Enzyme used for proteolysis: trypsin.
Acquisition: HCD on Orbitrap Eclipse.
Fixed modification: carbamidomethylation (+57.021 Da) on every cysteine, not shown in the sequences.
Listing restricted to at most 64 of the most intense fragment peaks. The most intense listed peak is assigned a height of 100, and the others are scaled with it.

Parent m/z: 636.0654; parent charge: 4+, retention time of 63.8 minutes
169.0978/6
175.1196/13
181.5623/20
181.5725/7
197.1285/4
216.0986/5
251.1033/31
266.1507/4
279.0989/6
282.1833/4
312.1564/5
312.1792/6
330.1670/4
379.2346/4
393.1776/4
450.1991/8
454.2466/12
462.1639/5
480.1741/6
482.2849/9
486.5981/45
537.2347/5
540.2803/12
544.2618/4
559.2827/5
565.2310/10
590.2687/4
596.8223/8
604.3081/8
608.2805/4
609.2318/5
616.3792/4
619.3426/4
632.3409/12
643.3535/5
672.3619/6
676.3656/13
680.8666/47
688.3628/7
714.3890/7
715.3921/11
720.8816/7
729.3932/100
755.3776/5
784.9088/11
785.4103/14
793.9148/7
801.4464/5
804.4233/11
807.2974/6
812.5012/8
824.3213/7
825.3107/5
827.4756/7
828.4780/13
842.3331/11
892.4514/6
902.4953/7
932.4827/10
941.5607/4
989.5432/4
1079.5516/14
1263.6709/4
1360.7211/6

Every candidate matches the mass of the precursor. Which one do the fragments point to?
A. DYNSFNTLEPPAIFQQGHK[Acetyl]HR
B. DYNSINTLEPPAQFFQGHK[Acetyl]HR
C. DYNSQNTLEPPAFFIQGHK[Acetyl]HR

The answer is DYNSFNTLEPPAIFQQGHK[Acetyl]HR, option A. How many b and y ions match? 21 for A, 8 for B and 8 for C.

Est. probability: 0.99
Ion assignments:
int. PA	169.0978
y1	175.1196
int. NT	216.0986
a2	251.1033
int. PPA	266.1507
b2	279.0989
int. PAI	282.1833
y2	312.1792
int. PPAI	379.2346
int. SFNT	450.1991
y11³⁺	454.2466
b4-H2O	462.1639
b4	480.1741
y3	482.2849
y12³⁺	486.5981
y8²⁺	540.2803
y9²⁺	596.8223
b5-H2O	609.2318
y4	619.3426
y10²⁺	632.3409
y5	676.3656
y11²⁺	680.8666
y12-NH3²⁺	720.8816
y12²⁺	729.3932
y13-H2O²⁺	784.9088
y13-H2O²⁺+i	785.4103
y13²⁺	793.9148
y6	804.4233
b7-H2O	824.3213
b7-NH3	825.3107
b7	842.3331
y7	932.4827
y8	1079.5516
y10	1263.6709
y11	1360.7211
Likely interfering peptide: DLTILASGPNLR/2 at m/z 635.36, with b3 330.1670, y6 643.3535, y7 714.3890, y8 827.4756